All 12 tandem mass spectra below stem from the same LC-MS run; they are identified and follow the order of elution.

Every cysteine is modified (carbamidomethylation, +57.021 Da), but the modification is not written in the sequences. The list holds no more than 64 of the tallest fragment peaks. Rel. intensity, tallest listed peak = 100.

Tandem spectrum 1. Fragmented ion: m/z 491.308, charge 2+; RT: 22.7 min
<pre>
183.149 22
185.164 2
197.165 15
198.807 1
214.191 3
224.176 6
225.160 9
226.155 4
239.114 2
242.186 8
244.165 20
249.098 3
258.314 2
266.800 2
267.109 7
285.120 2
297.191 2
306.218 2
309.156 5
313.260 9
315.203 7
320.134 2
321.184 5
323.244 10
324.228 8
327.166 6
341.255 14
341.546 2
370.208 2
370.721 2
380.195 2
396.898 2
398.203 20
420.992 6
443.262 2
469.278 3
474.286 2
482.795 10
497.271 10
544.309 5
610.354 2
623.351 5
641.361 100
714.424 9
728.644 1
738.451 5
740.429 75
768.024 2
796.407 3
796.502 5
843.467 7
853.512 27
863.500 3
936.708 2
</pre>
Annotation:
y2 +PK: 244.165
y3 +A: 315.203
y4 +Q: 443.262
y5 +T: 544.309
y6 +P: 641.361
y6^2: 321.184
y7 +V: 740.429
y7^2: 370.721
y8 +I: 853.512
b2 +KI: 242.186
b3 +V: 341.255
b7: 738.451
y2-H2O: 226.155
y3-H2O: 297.191
y6-H2O: 623.351
b2-H2O: 224.176
b2-NH3: 225.160
b3-H2O: 323.244
b3-NH3: 324.228
a2: 214.191
a3: 313.260
precursor-NH3^2: 482.795
int(PTQ-H2O): 309.156
int(PTQ): 327.166
int(PTQA): 398.203
Interpretation: KIVPTQAPK - 0.99
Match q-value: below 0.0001
Taxon: Chaetomium thermophilum
Residues the ladder does not order: P8-K9

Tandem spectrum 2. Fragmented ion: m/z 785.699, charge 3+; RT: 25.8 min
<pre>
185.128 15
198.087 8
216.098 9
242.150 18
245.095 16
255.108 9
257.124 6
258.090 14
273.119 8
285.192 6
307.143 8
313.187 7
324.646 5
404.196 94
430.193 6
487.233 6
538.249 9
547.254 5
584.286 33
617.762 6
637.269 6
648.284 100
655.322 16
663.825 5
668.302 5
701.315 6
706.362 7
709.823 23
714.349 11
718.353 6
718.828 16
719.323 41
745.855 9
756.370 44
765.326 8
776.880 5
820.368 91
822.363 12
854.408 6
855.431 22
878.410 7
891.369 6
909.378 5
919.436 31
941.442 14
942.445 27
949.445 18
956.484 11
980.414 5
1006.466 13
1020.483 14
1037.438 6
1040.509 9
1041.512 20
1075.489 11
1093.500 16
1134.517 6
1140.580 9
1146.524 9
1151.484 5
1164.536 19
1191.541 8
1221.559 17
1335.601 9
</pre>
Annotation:
y2 +CK: 307.143
y3 +P: 404.196
y5 +PM[Oxidation]: 648.284
y5^2: 324.646
y6 +A: 719.323
y7 +T: 820.368
y8 +V: 919.436
y9 +T: 1020.483
y10 +N: 1134.517
y11 +G: 1191.541
b2 +AL: 185.128
b3 +G: 242.150
b4 +A: 313.187
b7 +QQH: 706.362
b9 +DG: 878.410
b10 +A: 949.445
b11 +G: 1006.466
b12 +S: 1093.500
b12^2: 547.254
b13 +A: 1164.536
b14 +G: 1221.559
b15 +N: 1335.601
b15^2: 668.302
b16^2 +T: 718.828
b19^2 +VTA: 854.408
y4-CH4SO: 487.233
y5-CH4SO: 584.286
y6-CH4SO: 655.322
y7-CH4SO: 756.370
y9-CH4SO: 956.484
b12-H2O: 1075.489
b12-H2O^2: 538.249
b13-H2O: 1146.524
b16-H2O^2: 709.823
a4: 285.192
int(NT-H2O): 198.087
int(NT): 216.098
int(PM[Oxidation]): 245.095
int(GNT-H2O): 255.108
int(QQ): 257.124
int(PC): 258.090
int(GNT): 273.119
Interpretation: ALGAQQHDGAGSAGNTVTAPM[Oxidation]PCK - 0.99
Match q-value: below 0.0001
Taxon: Chaetomium thermophilum
Residues the ladder does not order: A1-L2, Q5-H7, D8-G9, P20-M21, C23-K24

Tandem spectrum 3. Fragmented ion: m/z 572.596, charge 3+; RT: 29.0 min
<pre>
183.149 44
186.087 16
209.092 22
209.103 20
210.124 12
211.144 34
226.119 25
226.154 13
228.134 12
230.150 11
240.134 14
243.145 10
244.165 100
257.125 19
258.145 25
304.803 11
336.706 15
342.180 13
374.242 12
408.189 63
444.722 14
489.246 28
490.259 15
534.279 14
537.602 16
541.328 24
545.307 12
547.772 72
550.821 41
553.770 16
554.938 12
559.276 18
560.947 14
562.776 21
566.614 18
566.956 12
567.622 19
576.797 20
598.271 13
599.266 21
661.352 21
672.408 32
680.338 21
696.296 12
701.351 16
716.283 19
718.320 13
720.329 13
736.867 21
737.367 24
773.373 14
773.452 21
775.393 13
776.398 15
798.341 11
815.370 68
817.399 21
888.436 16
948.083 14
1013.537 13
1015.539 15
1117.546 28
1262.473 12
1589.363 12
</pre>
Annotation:
y5: 489.246
y7 +ND: 718.320
y8 +P: 815.370
y8^2: 408.189
b2 +EK: 258.145
y8-NH3: 798.341
b2-H2O: 240.134
b6-H2O: 720.329
a2: 230.150
Interpretation: EKYPYGYPNDGPGMK - 0.90
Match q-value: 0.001
Taxon: Chaetomium thermophilum
Residues the ladder does not order: E1-K2, Y3-Y7, N9-D10, G11-K15

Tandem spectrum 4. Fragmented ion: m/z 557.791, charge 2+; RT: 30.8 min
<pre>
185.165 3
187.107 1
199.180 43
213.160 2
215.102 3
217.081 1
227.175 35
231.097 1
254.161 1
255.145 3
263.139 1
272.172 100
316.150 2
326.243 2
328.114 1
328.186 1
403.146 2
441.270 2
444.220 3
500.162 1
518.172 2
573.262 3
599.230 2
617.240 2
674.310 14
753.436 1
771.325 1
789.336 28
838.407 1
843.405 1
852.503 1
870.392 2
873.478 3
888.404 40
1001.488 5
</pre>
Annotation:
y2 +PR: 272.172
y4 +GD: 444.220
y5 +E: 573.262
y6 +T: 674.310
y7 +D: 789.336
y8 +V: 888.404
y9 +L: 1001.488
b2 +LL: 227.175
b3 +V: 326.243
b4 +D: 441.270
b8: 843.405
y2-H2O: 254.161
y2-NH3: 255.145
y7-H2O: 771.325
y8-H2O: 870.392
a2: 199.180
int(LV-CO): 185.165
int(VD-CO): 187.107
int(LV): 213.160
int(VD): 215.102
int(DT): 217.081
int(TE): 231.097
int(VDT): 316.150
int(LVD): 328.186
int(DTEG): 403.146
Interpretation: LLVDTEGDPR - 0.99
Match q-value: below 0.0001
Taxon: Chaetomium thermophilum
Residues the ladder does not order: G7-D8, P9-R10

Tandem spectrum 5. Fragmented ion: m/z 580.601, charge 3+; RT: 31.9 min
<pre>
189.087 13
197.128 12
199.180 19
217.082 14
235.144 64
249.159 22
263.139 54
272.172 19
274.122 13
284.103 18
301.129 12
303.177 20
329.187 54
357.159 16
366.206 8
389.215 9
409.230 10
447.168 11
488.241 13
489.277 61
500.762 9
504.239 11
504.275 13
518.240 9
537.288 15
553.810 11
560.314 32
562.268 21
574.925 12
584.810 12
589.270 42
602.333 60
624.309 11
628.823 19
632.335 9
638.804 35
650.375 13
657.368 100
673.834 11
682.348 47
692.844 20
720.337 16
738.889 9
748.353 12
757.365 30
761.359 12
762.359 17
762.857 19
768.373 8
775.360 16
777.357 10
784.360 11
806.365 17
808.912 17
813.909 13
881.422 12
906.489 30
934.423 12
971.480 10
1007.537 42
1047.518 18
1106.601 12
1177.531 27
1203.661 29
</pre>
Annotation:
y3 +VDR: 389.215
y4 +D: 504.239
y5 +K: 632.335
y6^2 +V: 366.206
y8^2 +ED: 488.241
y10 +SD: 1177.531
y10^2: 589.270
y11^2 +V: 638.804
y12^2 +Y: 720.337
y13^2 +N: 777.357
b2 +WN: 301.129
b2-NH3: 284.103
b3-NH3: 447.168
precursor-NH3^3: 574.925
Interpretation: WNYVSDEDVKDVDR - 0.99
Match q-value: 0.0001
Taxon: Chaetomium thermophilum
Residues the ladder does not order: S5-D6, E7-D8, V12-R14
Another precursor seems to contribute: TGQTDIQKDKDDGFIPASVAGR (4+), giving y3 303.177, y5 489.277, y6 560.314, y7 657.368

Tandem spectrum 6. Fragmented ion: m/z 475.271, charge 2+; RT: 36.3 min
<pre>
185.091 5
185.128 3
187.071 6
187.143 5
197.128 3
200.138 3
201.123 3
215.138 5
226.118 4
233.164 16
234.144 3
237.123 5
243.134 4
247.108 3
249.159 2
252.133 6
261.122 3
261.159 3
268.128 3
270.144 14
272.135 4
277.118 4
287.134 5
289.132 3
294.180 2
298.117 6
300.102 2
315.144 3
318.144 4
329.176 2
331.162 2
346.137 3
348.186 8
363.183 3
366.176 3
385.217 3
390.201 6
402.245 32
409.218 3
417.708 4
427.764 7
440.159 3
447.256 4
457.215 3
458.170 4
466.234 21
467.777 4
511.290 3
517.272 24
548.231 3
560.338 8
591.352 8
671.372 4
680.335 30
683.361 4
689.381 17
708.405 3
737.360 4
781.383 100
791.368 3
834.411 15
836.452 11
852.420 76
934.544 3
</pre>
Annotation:
y2 +SK: 234.144
y3 +N: 348.186
y4 +V: 447.256
y5 +L: 560.338
y6 +E: 689.381
y7 +F: 836.452
b2 +IF: 261.159
b3 +E: 390.201
y3-NH3: 331.162
y6-H2O: 671.372
a2: 233.164
Interpretation: IFELVNSK - 0.90
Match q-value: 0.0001
Taxon: Chaetomium thermophilum
Residues the ladder does not order: S7-K8

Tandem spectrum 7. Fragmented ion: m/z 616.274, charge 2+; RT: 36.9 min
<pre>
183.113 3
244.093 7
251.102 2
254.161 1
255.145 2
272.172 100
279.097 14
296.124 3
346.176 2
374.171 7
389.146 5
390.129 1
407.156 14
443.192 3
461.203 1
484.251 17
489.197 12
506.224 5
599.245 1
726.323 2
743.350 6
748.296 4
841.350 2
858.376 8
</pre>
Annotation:
y2 +PR: 272.172
y4 +PD: 484.251
y6 +QM: 743.350
y7 +D: 858.376
b3 +[Gln->pyro-Glu]-QVY: 374.171
b4 +D: 489.197
b6 +QM: 748.296
y2-H2O: 254.161
y2-NH3: 255.145
y6-NH3: 726.323
y7-NH3: 841.350
b5-H2O: 599.245
a2: 183.113
a3: 346.176
a4: 461.203
int(DQ): 244.093
int(YD-CO): 251.102
int(YD): 279.097
int(YDQ): 407.156
int(VYDQ): 506.224
Interpretation: [Gln->pyro-Glu]-QVYDQMPDPR - 0.90
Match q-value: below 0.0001
Taxon: Chaetomium thermophilum
Residues the ladder does not order: Q1-Y3, Q5-M6, P7-D8, P9-R10

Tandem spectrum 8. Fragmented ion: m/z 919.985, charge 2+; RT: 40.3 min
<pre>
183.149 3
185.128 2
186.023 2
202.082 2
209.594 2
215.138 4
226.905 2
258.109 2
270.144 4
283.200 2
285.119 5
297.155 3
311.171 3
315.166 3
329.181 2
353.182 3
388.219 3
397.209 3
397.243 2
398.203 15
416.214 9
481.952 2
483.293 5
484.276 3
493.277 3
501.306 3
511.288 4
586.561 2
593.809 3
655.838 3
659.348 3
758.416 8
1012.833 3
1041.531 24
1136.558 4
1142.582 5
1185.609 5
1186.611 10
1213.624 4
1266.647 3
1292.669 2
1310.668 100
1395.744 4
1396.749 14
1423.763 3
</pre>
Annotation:
y6: 659.348
y7 +V: 758.416
y10 +PAD: 1041.531
y11 +T: 1142.582
y12 +A: 1213.624
y13 +P: 1310.668
y13^2: 655.838
y14 +L: 1423.763
b2 +LT: 215.138
b3 +N: 329.181
b4 +S: 416.214
y13-H2O: 1292.669
b3-H2O: 311.171
b4-H2O: 398.203
b5-H2O: 511.288
a4: 388.219
int(NS): 202.082
int(PAT): 270.144
int(NSL-H2O): 297.155
int(NSL): 315.166
Interpretation: LTNSLPATPADVAQAVDR - 0.99
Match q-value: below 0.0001
Taxon: Chaetomium thermophilum
Residues the ladder does not order: L1-T2, P9-D11, A13-R18

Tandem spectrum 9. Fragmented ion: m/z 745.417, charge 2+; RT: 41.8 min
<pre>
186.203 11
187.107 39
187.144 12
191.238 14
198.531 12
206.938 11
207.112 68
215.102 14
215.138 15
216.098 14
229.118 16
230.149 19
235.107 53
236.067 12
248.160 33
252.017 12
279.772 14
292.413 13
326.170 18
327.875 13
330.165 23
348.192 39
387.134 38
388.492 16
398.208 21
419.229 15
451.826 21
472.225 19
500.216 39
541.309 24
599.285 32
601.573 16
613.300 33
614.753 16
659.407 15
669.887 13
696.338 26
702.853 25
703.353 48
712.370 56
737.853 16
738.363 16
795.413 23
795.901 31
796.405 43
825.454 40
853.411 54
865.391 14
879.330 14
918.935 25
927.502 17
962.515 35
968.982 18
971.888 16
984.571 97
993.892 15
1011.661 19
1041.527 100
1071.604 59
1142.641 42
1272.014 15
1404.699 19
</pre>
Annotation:
y7: 659.407
y10 +PEV: 984.571
y11 +S: 1071.604
y12 +A: 1142.641
b2 +AY: 235.107
b3 +L: 348.192
b4 +A: 419.229
a2: 207.112
int(PEV): 326.170
Interpretation: AYLASPEVVAASALK - 0.90
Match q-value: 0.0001
Taxon: Chaetomium thermophilum
Residues the ladder does not order: A1-Y2, P6-V8, V9-K15

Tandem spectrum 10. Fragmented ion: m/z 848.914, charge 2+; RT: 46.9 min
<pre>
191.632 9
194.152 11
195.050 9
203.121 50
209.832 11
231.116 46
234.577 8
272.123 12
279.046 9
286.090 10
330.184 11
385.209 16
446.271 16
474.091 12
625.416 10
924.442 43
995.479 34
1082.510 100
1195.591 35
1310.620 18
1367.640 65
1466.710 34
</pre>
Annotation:
y4: 446.271
y8: 924.442
y9 +A: 995.479
y10 +S: 1082.510
y11 +I: 1195.591
y12 +D: 1310.620
y13 +G: 1367.640
y14 +V: 1466.710
b2 +VM: 231.116
b3 +V: 330.184
a2: 203.121
int(VGD): 272.123
int(VGDI): 385.209
Interpretation: VMVGDISASFEDALSR - 0.99
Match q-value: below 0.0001
Taxon: Chaetomium thermophilum
Residues the ladder does not order: V1-M2, S9-D12, A13-R16

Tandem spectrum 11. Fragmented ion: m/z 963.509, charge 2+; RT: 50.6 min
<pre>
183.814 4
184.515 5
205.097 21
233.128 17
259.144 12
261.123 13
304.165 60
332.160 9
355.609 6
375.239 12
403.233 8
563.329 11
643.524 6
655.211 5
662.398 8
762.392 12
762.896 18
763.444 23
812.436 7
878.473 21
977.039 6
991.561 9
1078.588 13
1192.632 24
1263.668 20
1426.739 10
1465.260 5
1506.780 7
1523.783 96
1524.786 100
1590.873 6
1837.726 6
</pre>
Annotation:
y5: 563.329
y6 +V: 662.398
y7 +T: 763.444
y8 +D: 878.473
y9 +L: 991.561
y10 +S: 1078.588
y11 +N: 1192.632
y12 +A: 1263.668
y13 +Y: 1426.739
y14 +P: 1523.783
y14^2: 762.392
b2 +FG: 205.097
b3 +V: 304.165
b4 +V: 403.233
a4: 375.239
int(PY-CO): 233.128
int(PY): 261.123
int(PYA): 332.160
y14^2 iso1: 762.896
y14 iso1: 1524.786
Interpretation: FGVVPYANSLDTVGFLAR - 0.99
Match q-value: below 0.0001
Taxon: Chaetomium thermophilum
Residues the ladder does not order: F1-G2, G14-R18

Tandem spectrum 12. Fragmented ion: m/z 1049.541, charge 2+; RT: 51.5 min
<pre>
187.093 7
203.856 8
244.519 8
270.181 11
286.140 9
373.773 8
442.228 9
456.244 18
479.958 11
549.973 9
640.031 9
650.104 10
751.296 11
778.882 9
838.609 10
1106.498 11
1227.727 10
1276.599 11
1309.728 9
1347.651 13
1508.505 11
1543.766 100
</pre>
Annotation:
y6: 751.296
y9 +ELL: 1106.498
y11 +AV: 1276.599
y12 +A: 1347.651
y14 +PV: 1543.766
b3 +VVA: 270.181
b5 +DG: 442.228
int(VAD): 286.140
Interpretation: VVADGIPVAAVELLDDDQMK - 0.90
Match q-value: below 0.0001
Taxon: Chaetomium thermophilum
Residues the ladder does not order: V1-A3, D4-G5, P7-V8, A10-V11, E12-L14, D15-K20

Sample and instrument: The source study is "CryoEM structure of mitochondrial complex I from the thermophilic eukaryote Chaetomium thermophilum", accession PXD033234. The sample was taken from Thermochaetoides thermophila. Purified complex I reduced with TCEP, alkylated with IAA, digested on S-Trap, C18 desalted; nanoLC on 50 cm C18 column, 45 min gradient, Orbitrap Fusion Lumos data-dependent HCD. Cleavage enzyme: trypsin. Fragment spectra were generated by HCD and measured on Orbitrap Fusion Lumos.